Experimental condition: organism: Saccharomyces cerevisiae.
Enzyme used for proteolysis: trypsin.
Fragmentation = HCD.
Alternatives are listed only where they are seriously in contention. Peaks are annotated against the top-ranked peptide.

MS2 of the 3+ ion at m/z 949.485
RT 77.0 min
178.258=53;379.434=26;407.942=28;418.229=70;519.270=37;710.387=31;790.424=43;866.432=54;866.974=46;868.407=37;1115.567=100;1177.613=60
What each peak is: y4 (418.229), y5 (519.270), y8 (790.424), y13 (1177.613), y19^2 (866.432), b7 (710.387), b10 (1115.567)
Best candidate: SLAHSTIIYEPPSSSVSGATAGTITPSSK
Match confidence: about even, 60%
Alternatives: none in contention
Measured neutral mass: 2845.433 Da